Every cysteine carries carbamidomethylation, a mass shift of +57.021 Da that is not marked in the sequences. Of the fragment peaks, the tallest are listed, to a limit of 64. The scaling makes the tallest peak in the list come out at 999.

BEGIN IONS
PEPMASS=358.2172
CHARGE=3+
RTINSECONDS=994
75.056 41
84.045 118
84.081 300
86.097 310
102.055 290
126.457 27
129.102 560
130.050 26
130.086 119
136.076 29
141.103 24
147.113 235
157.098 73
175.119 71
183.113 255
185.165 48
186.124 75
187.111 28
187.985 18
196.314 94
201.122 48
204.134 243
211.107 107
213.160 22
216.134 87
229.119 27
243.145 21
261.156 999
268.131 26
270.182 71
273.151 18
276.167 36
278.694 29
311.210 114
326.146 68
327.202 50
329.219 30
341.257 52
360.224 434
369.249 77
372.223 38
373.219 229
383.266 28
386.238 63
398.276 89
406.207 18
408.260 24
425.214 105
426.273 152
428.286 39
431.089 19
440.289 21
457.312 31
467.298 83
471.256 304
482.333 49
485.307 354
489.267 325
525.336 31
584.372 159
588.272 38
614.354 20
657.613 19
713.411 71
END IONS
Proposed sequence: SKLVGVEVGGK
Assignment confidence: 99%
Mods: none; Formula: C47H85N13O15; Calculated monoisotopic mass: 1071.6288 Da; Mass error: +0.9 ppm; Bonds covered: 9 of 10; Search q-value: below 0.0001; Protein: D-3-phosphoglycerate dehydrogenase (SMACR_03452, A0A8S8ZXM4); Location: 181-191; Taxon: Sordaria macrospora; Precursor neutral mass: 1071.630 Da
What each peak is:
  261.156 y3
  129.102 y1-H2O
  360.224 y4
  485.307 b5
  489.267 y5
  86.097 immonium L/I
  471.256 y5-H2O
  84.081 immonium K-NH3
  102.055 immonium E
  204.134 y2
  147.113 y1
  584.372 b6
  130.086 y1-NH3
  84.045 immonium E-H2O
  311.210 b3-H2O
  211.107 internal VE-H2O
  398.276 internal KLVG
  216.134 b2
  467.298 b5-H2O
  369.249 internal LVGV
  186.124 y2-H2O
  157.098 internal VG
  270.182 internal LVG
  341.257 internal KLV
  185.165 internal LV-CO
  201.122 internal VE-CO
  428.286 b4
  457.312 a5
  329.219 b3
  187.111 y2-NH3
  229.119 internal VE
  213.160 internal LV
  243.145 y3-H2O

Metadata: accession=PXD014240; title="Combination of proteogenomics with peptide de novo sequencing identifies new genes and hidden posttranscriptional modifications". Source species: Sordaria macrospora. Experimental condition: strain: R19027 (wild type); genotype: wild type; genome: PRJNA391581; material: mycelium; time: 7 days; medium: BMM liquid medium; method: trypsin digestion, pH 8. Proteins were proteolysed with trypsin.